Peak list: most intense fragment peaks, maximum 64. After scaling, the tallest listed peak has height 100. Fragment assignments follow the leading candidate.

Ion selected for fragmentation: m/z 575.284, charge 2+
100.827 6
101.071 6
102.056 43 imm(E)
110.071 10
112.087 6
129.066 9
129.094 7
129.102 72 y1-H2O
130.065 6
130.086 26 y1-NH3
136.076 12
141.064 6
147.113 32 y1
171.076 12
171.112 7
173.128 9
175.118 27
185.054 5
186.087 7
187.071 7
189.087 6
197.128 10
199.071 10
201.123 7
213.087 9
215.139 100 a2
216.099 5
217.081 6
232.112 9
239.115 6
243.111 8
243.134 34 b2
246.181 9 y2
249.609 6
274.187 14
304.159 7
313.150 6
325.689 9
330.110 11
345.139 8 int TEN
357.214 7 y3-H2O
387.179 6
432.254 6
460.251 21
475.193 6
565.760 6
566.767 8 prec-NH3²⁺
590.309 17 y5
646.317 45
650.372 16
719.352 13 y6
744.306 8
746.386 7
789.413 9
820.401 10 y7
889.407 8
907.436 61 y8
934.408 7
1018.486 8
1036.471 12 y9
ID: LESTENTEVK
ID confidence: confident, 99%
Modifications: none
Molecular formula: C47H80N12O21
Share of listed intensity explained: 52%
Protein match: Zinc finger protein 292 (ZNF292, O60281)
Location: 359-368
Neutral mass: 1148.553 Da
Order not shown by the fragments: N6-E8

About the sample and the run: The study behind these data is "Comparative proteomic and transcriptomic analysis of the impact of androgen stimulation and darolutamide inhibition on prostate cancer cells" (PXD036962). The sample was taken from Homo sapiens. Androgen-sensitive VCaP prostate cancer cells were stimulated with the synthetic androgen R1881 and treated with the AR antagonist darolutamide, and profiled by label-free proteomics at two time points. The study compares protein responses with transcript responses to androgen stimulation and AR inhibition. Recorded for this sample: strain: VCaP; material: prostate cancer cell line. Protein cleavage by trypsin. The instrument in this experiment was Q Exactive Plus; ions were fragmented by HCD.